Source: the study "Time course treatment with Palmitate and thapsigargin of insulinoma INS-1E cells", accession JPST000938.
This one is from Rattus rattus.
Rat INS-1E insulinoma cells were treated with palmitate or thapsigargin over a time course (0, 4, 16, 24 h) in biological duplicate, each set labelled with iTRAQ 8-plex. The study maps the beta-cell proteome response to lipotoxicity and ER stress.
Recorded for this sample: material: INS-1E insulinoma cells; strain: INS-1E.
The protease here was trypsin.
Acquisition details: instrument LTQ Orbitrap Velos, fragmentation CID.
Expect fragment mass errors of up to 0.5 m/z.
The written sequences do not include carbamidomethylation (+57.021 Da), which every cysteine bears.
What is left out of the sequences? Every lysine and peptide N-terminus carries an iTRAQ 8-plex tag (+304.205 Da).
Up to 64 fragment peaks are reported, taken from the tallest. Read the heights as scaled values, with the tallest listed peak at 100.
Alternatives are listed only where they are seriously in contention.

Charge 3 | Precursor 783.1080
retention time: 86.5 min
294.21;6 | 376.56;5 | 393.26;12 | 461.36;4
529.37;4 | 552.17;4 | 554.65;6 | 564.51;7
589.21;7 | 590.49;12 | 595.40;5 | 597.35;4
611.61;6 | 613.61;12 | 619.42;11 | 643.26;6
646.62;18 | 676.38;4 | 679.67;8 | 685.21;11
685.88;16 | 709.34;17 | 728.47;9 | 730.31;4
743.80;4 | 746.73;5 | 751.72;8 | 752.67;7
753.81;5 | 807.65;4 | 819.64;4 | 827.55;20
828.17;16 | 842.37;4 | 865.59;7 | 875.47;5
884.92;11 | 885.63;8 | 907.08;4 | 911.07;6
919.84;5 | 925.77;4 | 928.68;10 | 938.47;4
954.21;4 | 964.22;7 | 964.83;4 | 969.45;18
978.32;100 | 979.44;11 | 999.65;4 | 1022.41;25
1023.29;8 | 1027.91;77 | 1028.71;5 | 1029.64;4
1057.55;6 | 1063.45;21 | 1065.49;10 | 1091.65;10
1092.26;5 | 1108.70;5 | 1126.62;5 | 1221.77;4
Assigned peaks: 294.21: y3 | 393.26: y4 | 1126.62: y8 | 685.21: y10(2+) | 461.36: b2 | 589.21: b3 | 865.59: b5 | 1221.77: b8 | 827.55: b9(2+) | 884.92: b10(2+) | 928.68: b11(2+) | 978.32: b12(2+) | 1027.91: b13(2+) | 1063.45: b14(2+) | 969.45: b12-H2O(2+) or b12-NH3(2+) | 1091.65: b15(2+) or b7-NH3
Rank 1: GVQYLNEIKDSVVAGF
How sure: 99%
Modifications: only the fixed ones
Calculated monoisotopic mass: 2346.3045 Da
Backbone bonds with an ion: 11 of 15
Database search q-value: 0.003
Observed mass: 2346.302 Da
Stretches of unproven order: G1-V2, Y4-L5, E7-I8, G15-F16